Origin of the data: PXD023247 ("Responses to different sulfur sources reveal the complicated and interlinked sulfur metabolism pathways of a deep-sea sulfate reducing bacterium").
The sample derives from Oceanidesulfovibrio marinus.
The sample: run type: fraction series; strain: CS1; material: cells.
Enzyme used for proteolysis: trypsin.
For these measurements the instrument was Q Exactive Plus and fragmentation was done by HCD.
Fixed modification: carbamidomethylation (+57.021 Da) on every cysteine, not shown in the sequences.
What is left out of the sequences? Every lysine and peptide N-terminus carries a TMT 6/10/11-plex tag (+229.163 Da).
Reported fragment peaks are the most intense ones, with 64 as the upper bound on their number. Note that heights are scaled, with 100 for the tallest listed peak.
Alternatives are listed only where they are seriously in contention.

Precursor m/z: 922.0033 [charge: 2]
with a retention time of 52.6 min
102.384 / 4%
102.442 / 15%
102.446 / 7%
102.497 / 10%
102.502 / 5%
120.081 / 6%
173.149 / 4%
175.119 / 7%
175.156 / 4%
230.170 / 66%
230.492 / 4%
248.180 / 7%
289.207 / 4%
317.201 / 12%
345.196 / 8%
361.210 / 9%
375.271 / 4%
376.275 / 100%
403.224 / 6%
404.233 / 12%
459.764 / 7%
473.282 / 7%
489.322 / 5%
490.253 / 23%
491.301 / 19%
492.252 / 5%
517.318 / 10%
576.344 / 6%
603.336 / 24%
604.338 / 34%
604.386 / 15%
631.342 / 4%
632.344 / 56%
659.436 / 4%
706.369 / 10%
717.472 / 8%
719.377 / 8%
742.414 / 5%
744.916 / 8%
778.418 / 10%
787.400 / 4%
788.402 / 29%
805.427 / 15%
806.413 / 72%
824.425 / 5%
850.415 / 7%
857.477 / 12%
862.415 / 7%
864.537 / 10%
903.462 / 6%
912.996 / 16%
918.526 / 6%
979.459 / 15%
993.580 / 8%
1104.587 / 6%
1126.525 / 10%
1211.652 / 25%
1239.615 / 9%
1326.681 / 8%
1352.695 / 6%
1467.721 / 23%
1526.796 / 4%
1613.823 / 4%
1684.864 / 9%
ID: SSIDSMEFLLDK
Confidence: 0.99
Modified residues: only the fixed ones
Molecular formula: C76[13C]8H137N15[15N]2O26S
Precursor mass error: +3.8 ppm
Bond coverage: 11 of 11
From protein: Transcription termination factor Rho (rho, A0A6P1ZIF2)
Specificity: one end was not made by the enzyme
Residues the ladder does not order: none
Ion assignments:
376.275 y(1)
491.301 y(2)
604.386 y(3)
717.472 y(4)
864.537 y(5)
993.580 y(6)
1211.652 y(8)
1326.681 y(9)
1526.796 y(11)
317.201 b(1)
404.233 b(2)
517.318 b(3)
632.344 b(4)
719.377 b(5)
850.415 b(6)
979.459 b(7)
1126.525 b(8)
1239.615 b(9)
1352.695 b(10)
1467.721 b(11)
289.207 a(1)
489.322 a(3)
912.996 precursor-H2O 2+
120.081 F immonium
230.170 tag ion